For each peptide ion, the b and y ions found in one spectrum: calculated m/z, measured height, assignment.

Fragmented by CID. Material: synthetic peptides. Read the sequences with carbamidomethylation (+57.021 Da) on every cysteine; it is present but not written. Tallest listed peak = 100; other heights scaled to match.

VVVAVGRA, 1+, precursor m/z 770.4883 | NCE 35
[
369.25,100.0 = b4
681.44,92.0 = b7
468.32,37.0 = b5
298.21,33.0 = b3
473.28,16.0 = y5
303.18,9.0 = y3
402.25,9.0 = y4
525.34,8.0 = b6
572.35,6.0 = y6
671.42,1.0 = y7
]

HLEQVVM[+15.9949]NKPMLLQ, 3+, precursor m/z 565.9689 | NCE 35
[
775.42,100.0 = b13 2+
718.87,27.0 = b12 2+
548.28,17.0 = b9 2+
607.32,12.0 = b5
706.39,12.0 = b6
601.34,6.0 = y5
260.16,5.0 = y2
353.70,5.0 = b6 2+
495.76,5.0 = y8 2+
545.29,5.0 = y9 2+
990.51,5.0 = y8
427.22,4.0 = b7 2+
662.33,4.0 = b11 2+
508.25,3.0 = b4
843.48,3.0 = y7
853.42,3.0 = b7
484.24,2.0 = b8 2+
967.47,2.0 = b8
304.16,1.0 = b5 2+
729.43,1.0 = y6
]

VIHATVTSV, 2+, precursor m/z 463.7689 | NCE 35
[
722.42,100.0 = b7
205.12,88.0 = y2
405.23,78.0 = y4
809.45,59.0 = b8
621.37,46.0 = b6
306.17,34.0 = y3
350.22,22.0 = b3
414.23,20.0 = y8 2+
522.30,9.0 = b5
421.26,6.0 = b4
827.46,6.0 = y8
361.71,4.0 = b7 2+
577.32,4.0 = y6
714.38,4.0 = y7
213.16,3.0 = b2
357.69,3.0 = y7 2+
506.28,3.0 = y5
211.13,2.0 = b4 2+
311.19,2.0 = b6 2+
]

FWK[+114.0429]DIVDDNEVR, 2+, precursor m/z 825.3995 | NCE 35
[
1074.51,100.0 = y9
658.83,89.0 = y10 2+
846.40,73.0 = y7
747.33,69.0 = y6
576.29,58.0 = b3
632.30,40.0 = y5
804.40,38.0 = b5
903.47,33.0 = b6
959.48,32.0 = y8
1316.64,30.0 = y10
517.27,24.0 = y4
691.32,20.0 = b4
751.87,17.0 = y11 2+
1018.50,17.0 = b7
1133.53,13.0 = b8
274.19,9.0 = y2
1475.68,8.0 = b11
334.15,7.0 = b2
1376.61,6.0 = b10
403.23,4.0 = y3
1247.57,3.0 = b9
688.81,2.0 = b10 2+
537.76,1.0 = y9 2+
738.34,1.0 = b11 2+
]

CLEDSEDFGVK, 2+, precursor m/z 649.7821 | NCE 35
[
1025.44,100.0 = y9
896.40,56.0 = y8
246.18,35.0 = y2
403.16,25.0 = b3
781.37,25.0 = y7
274.12,23.0 = b2
450.27,17.0 = y4
518.19,13.0 = b4
694.34,13.0 = y6
565.30,11.0 = y5
849.29,10.0 = b7
1152.45,8.0 = b10
303.20,6.0 = y3
605.22,5.0 = b5
996.36,4.0 = b8
734.27,3.0 = b6
1138.53,3.0 = y10
569.77,2.0 = y10 2+
1053.38,1.0 = b9
]

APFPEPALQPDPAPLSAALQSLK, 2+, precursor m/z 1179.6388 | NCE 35
[
1407.78,100.0 = y14
1195.70,88.0 = y12
1163.57,57.0 = b11
1022.06,55.0 = y20 2+
951.49,45.0 = b9
1817.02,29.0 = y18
909.01,28.0 = y18 2+
1095.59,25.0 = y21 2+
1027.61,23.0 = y10
1331.66,20.0 = b13
1144.12,18.0 = y22 2+
823.43,17.0 = b8
1648.93,14.0 = y16
1048.55,10.0 = b10
659.41,8.0 = y6
817.48,8.0 = y8
1541.80,8.0 = b15
973.53,7.0 = y19 2+
1883.99,7.0 = b19
1535.84,6.0 = y15
1770.91,6.0 = b18
730.45,5.0 = y7
1260.63,5.0 = b12
1628.83,5.0 = b16
542.26,4.0 = b5
588.37,4.0 = y5
655.87,4.0 = y13 2+
1310.73,4.0 = y13
1699.87,4.0 = b17
475.29,3.0 = y4
710.35,3.0 = b7
860.49,3.0 = y17 2+
1098.65,3.0 = y11
1428.72,3.0 = b14
1719.96,3.0 = y17
639.31,2.0 = b6
930.56,2.0 = y9
768.43,1.0 = y15 2+
]